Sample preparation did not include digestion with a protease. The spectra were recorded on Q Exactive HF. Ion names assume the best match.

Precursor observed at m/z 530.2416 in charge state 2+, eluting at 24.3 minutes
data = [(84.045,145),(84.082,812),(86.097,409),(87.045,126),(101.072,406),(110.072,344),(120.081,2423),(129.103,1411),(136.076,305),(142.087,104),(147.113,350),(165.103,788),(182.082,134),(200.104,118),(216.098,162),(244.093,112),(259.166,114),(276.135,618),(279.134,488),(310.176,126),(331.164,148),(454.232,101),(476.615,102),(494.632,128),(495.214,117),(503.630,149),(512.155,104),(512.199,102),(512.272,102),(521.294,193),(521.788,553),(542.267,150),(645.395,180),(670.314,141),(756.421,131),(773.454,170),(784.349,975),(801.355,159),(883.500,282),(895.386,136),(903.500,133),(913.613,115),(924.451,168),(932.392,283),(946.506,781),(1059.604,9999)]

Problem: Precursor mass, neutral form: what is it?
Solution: 1058.469 Da, where the mass equals 2 times (m/z − 1.00728).

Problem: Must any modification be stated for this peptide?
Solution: No modification to report.

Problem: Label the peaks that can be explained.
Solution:
m/z 182.082: y1 +Y
m/z 310.176: y2 +K
m/z 454.232: y4 +GS
m/z 784.349: y7 +NES
m/z 276.135: b2 +FQ
m/z 895.386: y8-NH3
m/z 84.045: immonium E-H2O
m/z 84.082: immonium K-NH3
m/z 101.072: immonium Q
m/z 120.081: immonium F
m/z 136.076: immonium Y

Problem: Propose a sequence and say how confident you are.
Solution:
* FQNESGSKY (confident)

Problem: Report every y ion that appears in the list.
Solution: y1, y2, y4 and y7.